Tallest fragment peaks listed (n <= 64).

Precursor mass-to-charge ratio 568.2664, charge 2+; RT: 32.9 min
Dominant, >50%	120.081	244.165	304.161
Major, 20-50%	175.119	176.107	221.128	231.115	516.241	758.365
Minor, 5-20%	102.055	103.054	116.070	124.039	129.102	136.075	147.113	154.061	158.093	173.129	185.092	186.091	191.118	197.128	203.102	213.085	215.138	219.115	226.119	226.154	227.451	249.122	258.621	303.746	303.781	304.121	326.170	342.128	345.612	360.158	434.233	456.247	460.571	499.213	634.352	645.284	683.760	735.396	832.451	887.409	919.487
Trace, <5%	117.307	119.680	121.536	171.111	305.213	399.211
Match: FTELEPDER, secure, 99%
Elemental formula: C49H74N12O19; Calculated mass: 1134.5193 Da; Explained intensity: 55%; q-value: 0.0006
Peak assignments: 175.119 -> y1, 304.161 -> y2, 516.241 -> y4, 258.621 -> y4²⁺, 645.284 -> y5, 758.365 -> y6, 887.409 -> y7, 249.122 -> b2, 158.093 -> y1-NH3, 499.213 -> y4-NH3, 231.115 -> b2-H2O, 360.158 -> b3-H2O, 221.128 -> a2, 185.092 -> internal PD-CO, 213.085 -> internal PD, 342.128 -> internal EPD, 102.055 -> imm(E), 120.081 -> imm(F)

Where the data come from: The sample was prepared from Drosophila melanogaster. The sample: extract: affinity pull-down. The peptides come from proteins digested with trypsin. Data were collected with HCD fragmentation on Q Exactive.